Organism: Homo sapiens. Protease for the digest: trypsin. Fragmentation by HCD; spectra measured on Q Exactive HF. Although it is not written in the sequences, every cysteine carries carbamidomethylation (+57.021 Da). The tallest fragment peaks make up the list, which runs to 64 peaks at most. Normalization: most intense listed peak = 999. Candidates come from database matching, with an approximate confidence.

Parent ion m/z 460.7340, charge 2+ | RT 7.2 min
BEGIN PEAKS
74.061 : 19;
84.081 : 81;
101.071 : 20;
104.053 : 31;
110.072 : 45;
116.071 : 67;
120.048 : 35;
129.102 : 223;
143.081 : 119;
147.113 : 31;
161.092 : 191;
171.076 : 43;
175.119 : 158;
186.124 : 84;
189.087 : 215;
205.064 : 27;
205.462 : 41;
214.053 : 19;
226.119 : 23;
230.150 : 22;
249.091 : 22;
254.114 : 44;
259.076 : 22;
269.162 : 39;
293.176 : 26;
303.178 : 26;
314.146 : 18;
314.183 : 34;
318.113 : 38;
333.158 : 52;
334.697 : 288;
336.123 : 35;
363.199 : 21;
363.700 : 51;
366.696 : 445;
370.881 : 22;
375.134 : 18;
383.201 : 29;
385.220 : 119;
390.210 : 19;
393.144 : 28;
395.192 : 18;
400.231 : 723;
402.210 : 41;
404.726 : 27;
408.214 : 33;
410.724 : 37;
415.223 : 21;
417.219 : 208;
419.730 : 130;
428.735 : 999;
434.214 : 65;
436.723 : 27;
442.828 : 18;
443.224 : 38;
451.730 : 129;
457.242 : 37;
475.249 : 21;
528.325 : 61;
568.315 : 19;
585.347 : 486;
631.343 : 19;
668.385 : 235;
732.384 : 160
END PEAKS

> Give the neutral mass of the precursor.
(m/z − 1.00728) × 2 = 919.453 Da.

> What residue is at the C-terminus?
R, arginine.

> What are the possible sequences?
STM(+15.99)GKPQR
Conf.: 99%

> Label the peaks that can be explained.
y1 +R (175.119), y2 +Q (303.178), y3 +P (400.231), y4 +K (528.325), y5 +G (585.347), y5²⁺ (293.176), y6 +M(+15.99) (732.384), y6²⁺ (366.696), y7²⁺ +T (417.219), b2 +ST (189.087), b3 +M(+15.99) (336.123), b4 +G (393.144), y3-NH3 (383.201), y5-NH3 (568.315), y6-CH4SO (668.385), y6-CH4SO²⁺ (334.697), y7-CH4SO²⁺ (385.220), y7-H2O²⁺ (408.214), b2-H2O (171.076), b3-H2O (318.113), b4-H2O (375.134), b5-CH4SO (457.242), a2 (161.092), prec-CH4SO²⁺ (428.735), prec-H2O²⁺ (451.730), int GK (186.124), int M(+15.99)G (205.064), int PQ (226.119), int TM(+15.99) (249.091), int M(+15.99)GK (333.158), imm(T) (74.061), imm(K-NH3) (84.081), imm(Q) (101.071), imm(M) (104.053)